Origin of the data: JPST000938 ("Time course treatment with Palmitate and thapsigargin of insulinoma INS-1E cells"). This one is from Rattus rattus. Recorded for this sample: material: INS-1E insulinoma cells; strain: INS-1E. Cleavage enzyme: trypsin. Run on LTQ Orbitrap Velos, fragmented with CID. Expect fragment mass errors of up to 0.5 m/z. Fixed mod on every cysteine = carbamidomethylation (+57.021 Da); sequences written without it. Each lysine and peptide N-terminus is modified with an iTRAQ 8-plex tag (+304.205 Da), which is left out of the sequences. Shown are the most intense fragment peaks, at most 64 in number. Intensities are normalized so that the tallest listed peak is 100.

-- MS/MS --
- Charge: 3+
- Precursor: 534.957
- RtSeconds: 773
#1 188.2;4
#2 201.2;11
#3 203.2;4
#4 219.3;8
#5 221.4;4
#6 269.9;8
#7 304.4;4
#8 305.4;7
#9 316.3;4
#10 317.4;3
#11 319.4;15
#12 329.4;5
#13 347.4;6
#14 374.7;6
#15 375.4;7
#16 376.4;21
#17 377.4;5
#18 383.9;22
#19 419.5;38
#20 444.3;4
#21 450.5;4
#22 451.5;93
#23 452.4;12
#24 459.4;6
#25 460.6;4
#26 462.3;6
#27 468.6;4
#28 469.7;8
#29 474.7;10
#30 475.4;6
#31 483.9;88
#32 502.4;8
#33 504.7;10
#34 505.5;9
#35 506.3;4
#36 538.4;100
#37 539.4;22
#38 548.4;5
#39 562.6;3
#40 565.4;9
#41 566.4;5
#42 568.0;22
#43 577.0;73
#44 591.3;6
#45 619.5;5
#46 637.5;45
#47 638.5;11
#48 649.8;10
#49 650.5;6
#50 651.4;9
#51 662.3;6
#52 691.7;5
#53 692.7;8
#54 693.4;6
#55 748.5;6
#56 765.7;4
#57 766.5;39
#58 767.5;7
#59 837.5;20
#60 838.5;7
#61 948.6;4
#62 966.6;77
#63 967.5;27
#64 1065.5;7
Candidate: AM(+15.99)QDAEVSK
Certainty: 99%
Modified residues: oxidation on M2
Monoisotopic mass: 1601.8544 Da
Bond coverage: 6 of 8
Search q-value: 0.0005
Measured neutral mass: 1601.849 Da
Stretches of unproven order: M2-Q3, D4-A5
Marked peaks:
| m/z | ion |
|---|---|
| 269.9 | y2 2+ |
| 319.4 | y3 2+ |
| 376.4 | b1 |
| 377.4 | b1 isotope |
| 383.9 | b4 2+ or y4 2+ |
| 419.5 | y5 2+ or b5 2+ |
| 451.5 | y1 |
| 452.4 | y1 isotope |
| 483.9 | b6 2+ |
| 505.5 | b2-H2O |
| 506.3 | b2-H2O isotope |
| 538.4 | y2 |
| 539.4 | y2 isotope |
| 568.0 | b8-H2O 2+ |
| 577.0 | b8 2+ |
| 619.5 | y3-H2O |
| 637.5 | y3 |
| 638.5 | y3 isotope |
| 651.4 | b3 |
| 766.5 | y4 |
| 767.5 | y4 isotope |
| 837.5 | y5 or b5 |
| 966.6 | b6 |
| 967.5 | b6 isotope |
| 1065.5 | b7 |